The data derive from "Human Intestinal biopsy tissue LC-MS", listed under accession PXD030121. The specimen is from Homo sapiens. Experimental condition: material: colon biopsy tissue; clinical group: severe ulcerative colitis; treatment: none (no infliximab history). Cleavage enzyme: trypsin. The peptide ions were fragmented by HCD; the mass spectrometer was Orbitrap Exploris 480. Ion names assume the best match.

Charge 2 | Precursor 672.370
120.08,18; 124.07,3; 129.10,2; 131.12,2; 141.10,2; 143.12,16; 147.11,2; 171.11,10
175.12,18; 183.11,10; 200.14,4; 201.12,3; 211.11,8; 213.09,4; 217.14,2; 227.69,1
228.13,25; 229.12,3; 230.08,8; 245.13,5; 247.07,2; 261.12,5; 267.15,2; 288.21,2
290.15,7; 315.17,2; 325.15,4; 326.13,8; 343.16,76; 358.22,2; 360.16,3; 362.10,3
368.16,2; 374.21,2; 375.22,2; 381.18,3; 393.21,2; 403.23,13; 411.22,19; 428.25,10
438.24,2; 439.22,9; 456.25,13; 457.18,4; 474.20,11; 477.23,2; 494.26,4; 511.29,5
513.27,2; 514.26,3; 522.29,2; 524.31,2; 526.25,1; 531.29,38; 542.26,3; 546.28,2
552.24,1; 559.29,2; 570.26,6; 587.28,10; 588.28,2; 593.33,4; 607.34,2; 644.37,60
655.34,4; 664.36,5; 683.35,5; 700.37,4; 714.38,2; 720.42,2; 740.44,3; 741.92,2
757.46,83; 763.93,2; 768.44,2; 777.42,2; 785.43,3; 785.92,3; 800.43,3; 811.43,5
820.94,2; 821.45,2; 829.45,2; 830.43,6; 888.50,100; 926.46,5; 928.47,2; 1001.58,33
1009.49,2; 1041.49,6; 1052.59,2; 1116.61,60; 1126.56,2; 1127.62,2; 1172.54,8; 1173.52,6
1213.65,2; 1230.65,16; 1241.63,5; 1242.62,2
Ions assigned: 175.12 is y1, 290.15 is y2, 403.23 is y3, 531.29 is y4, 644.37 is y5, 757.46 is y6, 888.50 is y7, 1001.58 is y8, 1116.61 is y9, 1230.65 is y10, 228.13 is b2, 343.16 is b3, 456.25 is b4, 587.28 is b5, 700.37 is b6, 513.27 is y4-18, 514.26 is y4-17, 740.44 is y6-17, 211.11 is b2-17, 325.15 is b3-18, 326.13 is b3-17, 438.24 is b4-18, 439.22 is b4-17, 570.26 is b5-17, 683.35 is b6-17, 200.14 is a2, 315.17 is a3, 428.25 is a4, 559.29 is a5, 201.12 is int DL-28, 217.14 is int LM-28, 229.12 is int DL, 230.08 is int ND, 245.13 is int LM, 358.22 is int LML, 360.16 is int DLM, 474.20 is int NDLM
Peptide: LNDLMLLQLDR
Confidence in the match: firm
Monoisotopic mass: 1342.7279 Da | Matched intensity: 74% | Backbone bonds with an ion: 10 of 10 | Source protein: Azurocidin (AZU1, P20160) | Position in protein: 113-123 | Protein's organism: Homo sapiens | Observed mass: 1342.725 Da | Cleavage: one end was not made by the enzyme | Residues the ladder does not order: none